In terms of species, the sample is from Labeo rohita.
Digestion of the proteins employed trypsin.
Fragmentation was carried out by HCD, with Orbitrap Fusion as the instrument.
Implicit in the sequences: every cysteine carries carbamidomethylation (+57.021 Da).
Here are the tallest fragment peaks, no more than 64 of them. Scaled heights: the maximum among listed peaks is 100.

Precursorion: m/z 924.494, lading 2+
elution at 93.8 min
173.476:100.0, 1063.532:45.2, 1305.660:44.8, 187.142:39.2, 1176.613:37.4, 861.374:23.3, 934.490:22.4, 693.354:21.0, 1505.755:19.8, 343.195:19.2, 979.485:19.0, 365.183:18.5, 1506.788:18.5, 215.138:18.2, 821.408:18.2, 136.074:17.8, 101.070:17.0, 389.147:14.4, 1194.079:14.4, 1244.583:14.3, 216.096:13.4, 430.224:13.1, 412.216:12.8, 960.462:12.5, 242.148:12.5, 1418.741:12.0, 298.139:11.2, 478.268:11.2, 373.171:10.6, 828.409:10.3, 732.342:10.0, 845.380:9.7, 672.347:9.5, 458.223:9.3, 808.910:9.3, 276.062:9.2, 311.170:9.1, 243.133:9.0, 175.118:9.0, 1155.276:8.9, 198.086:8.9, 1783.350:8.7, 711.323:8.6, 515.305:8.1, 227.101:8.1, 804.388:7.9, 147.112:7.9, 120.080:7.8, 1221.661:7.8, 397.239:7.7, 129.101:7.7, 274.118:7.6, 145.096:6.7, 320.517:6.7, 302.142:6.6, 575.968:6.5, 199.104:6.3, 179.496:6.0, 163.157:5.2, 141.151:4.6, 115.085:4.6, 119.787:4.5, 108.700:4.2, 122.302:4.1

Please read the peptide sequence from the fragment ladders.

The precursor ion (m/z 924.494, charge 2+) has a neutral mass of 1846.973 Da.

Here is the y series, read from the C-terminus and starting from water plus a proton (19.018):
y1 147.112: +128.094 = K
y3 365.183: +218.071 = perhaps A + M(+15.99), or M + S (order unknown)
y4 478.268: +113.085 = L/I
y6 693.354: +215.086 = perhaps N + T, or Q + S (order unknown)
y7 821.408: +128.054 = Q
y8 934.490: +113.082 = L/I
y9 1063.532: +129.042 = E
y10 1176.613: +113.081 = L/I
y11 1305.660: +129.047 = E
y12 1418.741: +113.081 = L/I
y13 1505.755: +87.014 = S
Last y ion to whole peptide (MH+): 342.23 = a gap of unknown composition

b series from the N-terminal end, starting value H+ (1.007):
b2 215.138: +214.131 = perhaps L/I + T (order unknown)
b3 343.195: +128.057 = Q
b4 430.224: +87.029 = S
b6 672.347: +242.123 = perhaps E + L/I, or K + N (order unknown)

What the steps support is [214.131 Da]QSLELELQ[215.086 Da]L[218.071 Da]K; they leave the rest open. Mass does not tell L from I, so L stands for either.

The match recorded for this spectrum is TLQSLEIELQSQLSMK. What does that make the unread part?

214.131 = TL (calculated 214.132)
215.086 = SQ (calculated 215.091)
218.071 = SM (calculated 218.073)
The peptide's calculated mass is 1846.971 Da.

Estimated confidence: 99%
Identified fragments: y9 at 1063.532 | y11 at 1305.660 | a2 at 187.142 | y10 at 1176.613 | y8 at 934.490 | y6 at 693.354 | y13 at 1505.755 | b3 at 343.195 | y3 at 365.183 | b2 at 215.138 | y7 at 821.408 | Imm-Q at 101.070 | int(QS) at 216.096 | b4 at 430.224 | b4-H2O at 412.216 | int(LQ) at 242.148 | y12 at 1418.741 | y4 at 478.268 | b6 at 672.347 | int(QSLE) at 458.223 | y14-NH3²⁺ at 808.910 | int(LE) at 243.133 | int(QS-H2O) at 198.086 | y7-NH3 at 804.388 | y1 at 147.112 | y1-H2O at 129.101